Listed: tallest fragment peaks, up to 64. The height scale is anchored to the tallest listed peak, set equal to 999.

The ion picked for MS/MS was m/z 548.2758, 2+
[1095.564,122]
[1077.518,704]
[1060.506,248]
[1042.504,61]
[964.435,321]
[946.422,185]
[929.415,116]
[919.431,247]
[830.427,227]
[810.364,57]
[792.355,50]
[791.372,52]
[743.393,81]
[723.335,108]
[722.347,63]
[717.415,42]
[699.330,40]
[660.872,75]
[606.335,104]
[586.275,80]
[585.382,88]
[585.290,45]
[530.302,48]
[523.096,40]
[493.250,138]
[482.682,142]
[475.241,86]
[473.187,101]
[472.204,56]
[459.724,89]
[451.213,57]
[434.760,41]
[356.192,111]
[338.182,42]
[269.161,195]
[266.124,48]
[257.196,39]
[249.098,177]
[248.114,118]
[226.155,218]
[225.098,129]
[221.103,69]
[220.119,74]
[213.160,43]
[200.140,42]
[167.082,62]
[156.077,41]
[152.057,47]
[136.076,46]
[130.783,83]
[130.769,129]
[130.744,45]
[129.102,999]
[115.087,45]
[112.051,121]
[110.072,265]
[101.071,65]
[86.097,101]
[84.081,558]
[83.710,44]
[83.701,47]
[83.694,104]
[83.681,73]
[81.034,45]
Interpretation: QHSHIHSHL
Posterior probability: 99%
Error: +0.1 ppm; Bond coverage: 6 of 8; Measured neutral mass: 1094.537 Da
Ions assigned: 269.161 -> y(2), 356.192 -> y(3), 493.250 -> y(4), 606.335 -> y(5), 743.393 -> y(6), 830.427 -> y(7), 266.124 -> b(2), 338.182 -> y(3)-H2O, 475.241 -> y(4)-H2O, 248.114 -> b(2)-H2O, 249.098 -> b(2)-NH3, 472.204 -> b(4)-H2O, 473.187 -> b(4)-NH3, 585.290 -> b(5)-H2O, 586.275 -> b(5)-NH3, 722.347 -> b(6)-H2O, 723.335 -> b(6)-NH3, 810.364 -> b(7)-NH3, 101.071 -> a(1), 86.097 -> immonium L/I, 110.072 -> immonium H

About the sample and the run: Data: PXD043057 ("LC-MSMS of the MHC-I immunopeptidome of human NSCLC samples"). Sample source (organism): Homo sapiens. Experimental condition: material: lung tumor tissue; clinical group: non-small cell lung carcinoma; extract: MHC class I immunoprecipitation (W6/32), eluted peptides. No enzymatic digestion preceded the measurement of these peptides. Tandem mass spectra were obtained on orbitrap.